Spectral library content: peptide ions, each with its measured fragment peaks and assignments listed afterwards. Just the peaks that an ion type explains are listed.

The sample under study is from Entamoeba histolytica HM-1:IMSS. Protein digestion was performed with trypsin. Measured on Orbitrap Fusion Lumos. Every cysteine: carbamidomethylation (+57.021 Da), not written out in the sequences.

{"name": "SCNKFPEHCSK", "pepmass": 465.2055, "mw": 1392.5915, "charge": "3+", "mz": [757.329,531.235,394.175,248.070,452.704,637.280,660.276], "I": [1.00,0.58,0.41,0.36,0.28,0.23,0.20], "ion": ["y6","y4","y3","b2","y7²⁺","b5","y5"]}
Estimated confidence: 99%

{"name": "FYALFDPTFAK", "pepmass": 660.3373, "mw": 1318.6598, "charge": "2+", "mz": [283.144,563.318,311.139,1009.534,382.176,825.413,938.498,678.345,365.218,147.113,157.133,417.214,235.108,185.128,218.150,328.165,201.123,346.175,181.097,545.310,199.108,466.266,207.113], "I": [1.00,0.78,0.54,0.37,0.29,0.26,0.17,0.13,0.13,0.13,0.09,0.09,0.09,0.07,0.06,0.06,0.06,0.06,0.05,0.05,0.05,0.04,0.04], "ion": ["a2","y5","b2","y9","b3","y7","y8","y6","y3","y1","internal AL-CO","internal PTFA","internal YA","internal AL","y2","internal PTF-H2O","y2-NH3","internal PTF","internal PT-H2O","y5-H2O","internal PT","y4","internal YA-CO"]}
Estimated confidence: 99%